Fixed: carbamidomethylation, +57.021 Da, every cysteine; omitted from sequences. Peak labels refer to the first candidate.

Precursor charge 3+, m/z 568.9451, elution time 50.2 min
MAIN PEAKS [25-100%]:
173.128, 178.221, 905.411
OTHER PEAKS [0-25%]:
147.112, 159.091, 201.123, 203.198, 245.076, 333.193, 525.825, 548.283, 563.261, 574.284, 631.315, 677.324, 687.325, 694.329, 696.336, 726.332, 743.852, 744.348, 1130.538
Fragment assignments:
- 147.112: y1
- 333.193: y2
- 548.283: y4
- 677.324: y5
- 905.411: y7
- 574.284: y8^2+
- 201.123: b2
- 1130.538: y8-NH3
- 743.852: y11-H2O^2+
- 744.348: y11-NH3^2+
- 173.128: a2
- 563.261: precursor-NH3^3+
- 245.076: ED internal
- 159.091: Imm-W
Best hit: TVEDLK(gg)NNESQWK
Confidence in the match: 0.99
Could also be: nothing close
Elemental formula: C72H113N21O27; Backbone bonds with an ion: 7 of 12; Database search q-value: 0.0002; Measured neutral mass: 1703.813 Da; Residues whose order the peaks leave open: T1-V2, E3-L5, S10-Q11

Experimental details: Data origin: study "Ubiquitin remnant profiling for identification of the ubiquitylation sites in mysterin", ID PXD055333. The sample was sourced from Homo sapiens. Sample details: strain: HEK293T; material: cells; genotype: mysterin ATPase mutant (K2426A/K2775A) overexpression; extract: K-ε-GG ubiquitin remnant peptide enrichment. Cleaved with trypsin. How were the spectra acquired? On Orbitrap Fusion Lumos, using HCD.